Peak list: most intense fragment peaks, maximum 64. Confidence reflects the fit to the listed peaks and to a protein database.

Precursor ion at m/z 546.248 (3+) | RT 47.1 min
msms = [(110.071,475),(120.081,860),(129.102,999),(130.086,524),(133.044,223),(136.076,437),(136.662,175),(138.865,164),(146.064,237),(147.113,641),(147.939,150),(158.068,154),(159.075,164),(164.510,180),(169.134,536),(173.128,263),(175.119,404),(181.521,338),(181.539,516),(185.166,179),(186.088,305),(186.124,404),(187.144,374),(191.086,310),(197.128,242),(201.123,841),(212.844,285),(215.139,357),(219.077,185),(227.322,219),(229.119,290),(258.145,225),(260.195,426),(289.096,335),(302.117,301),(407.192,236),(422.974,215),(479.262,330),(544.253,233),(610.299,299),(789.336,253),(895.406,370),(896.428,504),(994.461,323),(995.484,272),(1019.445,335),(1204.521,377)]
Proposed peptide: MSTLGQMVNMHMEK
Confidence in the match: almost certain
Mods: none | Explained intensity: 31% | Bonds covered: 7 of 13 | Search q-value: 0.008 | Neutral mass: 1635.722 Da
Fragment assignments:
110.071 → immonium H
129.102 → y1-H2O
130.086 → y1-NH3
147.113 → y1
191.086 → a2
219.077 → b2
258.145 → y2-H2O
302.117 → b3-H2O
407.192 → y3
544.253 → y4
789.336 → y6
1019.445 → y8
1204.521 → y10

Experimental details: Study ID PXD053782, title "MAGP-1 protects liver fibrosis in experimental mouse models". The sample under study is from Mus musculus. The sample: material: liver extracellular matrix scaffold; genotype: wild type (Mfap2+/+ littermate); treatment: carbon tetrachloride (CCl4) injection; time: 8 weeks of CCl4; extract: decellularized insoluble matrix, in-solution digest. Digestion was done with trypsin. Instrument: LTQ Orbitrap Elite, HCD.